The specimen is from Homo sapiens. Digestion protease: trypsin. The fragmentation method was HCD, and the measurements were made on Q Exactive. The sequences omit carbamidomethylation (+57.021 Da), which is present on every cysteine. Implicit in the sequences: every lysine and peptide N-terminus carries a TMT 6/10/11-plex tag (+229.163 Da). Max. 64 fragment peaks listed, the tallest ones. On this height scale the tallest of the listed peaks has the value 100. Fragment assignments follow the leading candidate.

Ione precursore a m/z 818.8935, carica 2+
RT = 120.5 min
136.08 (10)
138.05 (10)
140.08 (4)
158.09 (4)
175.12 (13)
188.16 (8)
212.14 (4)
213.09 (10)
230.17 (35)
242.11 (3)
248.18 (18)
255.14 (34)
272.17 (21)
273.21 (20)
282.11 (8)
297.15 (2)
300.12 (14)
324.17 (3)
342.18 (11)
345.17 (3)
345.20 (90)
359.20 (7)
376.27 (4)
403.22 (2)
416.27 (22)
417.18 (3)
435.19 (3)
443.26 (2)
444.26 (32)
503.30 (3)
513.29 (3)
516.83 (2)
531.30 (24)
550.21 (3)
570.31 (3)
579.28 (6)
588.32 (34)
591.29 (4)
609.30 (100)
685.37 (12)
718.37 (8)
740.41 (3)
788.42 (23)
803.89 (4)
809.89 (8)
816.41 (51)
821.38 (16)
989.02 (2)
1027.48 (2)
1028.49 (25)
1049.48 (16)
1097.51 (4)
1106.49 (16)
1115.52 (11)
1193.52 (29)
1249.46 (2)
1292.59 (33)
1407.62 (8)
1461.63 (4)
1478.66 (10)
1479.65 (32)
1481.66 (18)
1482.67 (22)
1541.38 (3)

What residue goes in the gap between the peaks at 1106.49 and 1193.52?
A residue mass of 87.03, that of serine (S), matches the observed gap of 87.03.

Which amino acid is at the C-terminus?
Arginine (R)

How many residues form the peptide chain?
It has 13 residues.

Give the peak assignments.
{"y1": 175.12, "y2": 272.17, "y3": 359.20, "y5": 609.30, "y7": 821.38, "y9": 1049.48, "y10": 1106.49, "y11": 1193.52, "y12": 1292.59, "b1": 345.20, "b2": 444.26, "b3": 531.30, "b4": 588.32, "b5": 685.37, "b6": 816.41, "b8": 1028.49, "b9": 1115.52, "y1-17": 158.09, "y2-17": 255.14, "y3-17": 342.18, "y5-18": 591.29, "b3-18": 513.29, "b4-18": 570.31, "b9-18": 1097.51, "a2": 416.27, "a3": 503.30, "a6": 788.42, "prec-18^2+": 809.89, "PD internal": 213.09, "SGP internal": 242.11, "PDS-18 internal": 282.11, "PDS internal": 300.12, "SYSP internal": 435.19, "PDSYS internal": 550.21, "Y immonium": 136.08, "tag ion": 230.17}

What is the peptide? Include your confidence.
DVSGPMPDSYSPR, probability 0.99

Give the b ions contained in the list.
b1, b2, b3, b4, b5, b6, b8 and b9.

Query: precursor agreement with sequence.
Error in ppm: -2.5 (calculated m/z 818.8956).